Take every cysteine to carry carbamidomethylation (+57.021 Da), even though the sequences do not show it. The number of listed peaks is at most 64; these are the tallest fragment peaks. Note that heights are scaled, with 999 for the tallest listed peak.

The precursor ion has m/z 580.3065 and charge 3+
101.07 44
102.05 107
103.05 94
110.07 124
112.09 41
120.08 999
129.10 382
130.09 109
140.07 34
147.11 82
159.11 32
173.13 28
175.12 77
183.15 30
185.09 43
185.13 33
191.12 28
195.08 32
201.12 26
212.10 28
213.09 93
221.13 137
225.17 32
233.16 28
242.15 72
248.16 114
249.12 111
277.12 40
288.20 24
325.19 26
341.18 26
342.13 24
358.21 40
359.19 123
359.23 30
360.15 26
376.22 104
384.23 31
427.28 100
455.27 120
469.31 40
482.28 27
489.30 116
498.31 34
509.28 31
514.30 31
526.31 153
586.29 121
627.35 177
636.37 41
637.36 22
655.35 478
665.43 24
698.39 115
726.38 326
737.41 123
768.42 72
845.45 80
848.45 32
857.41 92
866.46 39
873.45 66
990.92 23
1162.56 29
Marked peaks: 147.11 (y1 +K); 248.16 (y2 +T); 376.22 (y3 +Q); 489.30 (y4 +L); 636.37 (y5 +F); 737.41 (y6 +T); 866.46 (y7 +E); 384.23 (b3 +RLN); 455.27 (b4 +A); 526.31 (b5 +A); 655.35 (b6 +E); 726.38 (b7 +A); 873.45 (b8 +F); 129.10 (y1-H2O); 130.09 (y1-NH3); 358.21 (y3-H2O); 509.28 (b5-NH3); 427.28 (a4); 498.31 (a5); 627.35 (a6); 698.39 (a7); 221.13 (TF-CO internal); 242.15 (LQ internal); 249.12 (TF internal); 277.12 (FE internal); 101.07 (imm. Q); 102.05 (imm. E); 112.09 (imm. R-NH3); 120.08 (imm. F)
Call: RLNAAEAFETFLQTK (0.99)
PTMs: none
Molecular formula: C78H123N21O24
Calculated mass: 1737.9050 Da
Backbone bonds with an ion: 12 of 14
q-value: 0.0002
From protein: Multifunctional 2-oxoglutarate metabolism enzyme (SCO5281, Q9FBR4)
Precursor neutral mass: 1737.898 Da

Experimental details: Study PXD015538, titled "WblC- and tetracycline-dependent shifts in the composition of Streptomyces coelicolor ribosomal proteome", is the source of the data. Species: Streptomyces coelicolor A3(2). The study tests whether the antibiotic-responsive transcription factor WblC (WhiB7) changes the protein composition of ribosomes during tetracycline stress in Streptomyces coelicolor. 70S ribosome fractions from untreated wild type, tetracycline-treated wild type and tetracycline-treated ΔwblC cells were compared by label-free quantitative proteomics. YEME cultures treated with 0.25 µg/ml tetracycline for 2 h; 70S ribosomes purified by sucrose gradient, urea denatured, reduced, alkylated, trypsin digested, C18 cleaned; nanoLC C18 100 min gradient, Q Exactive HCD, label-free quantification in MaxQuant. Sample details: strain: A3(2); material: 70S ribosome fraction; genotype: wild type; treatment: untreated. enzyme=trypsin. Acquired on Q Exactive with HCD.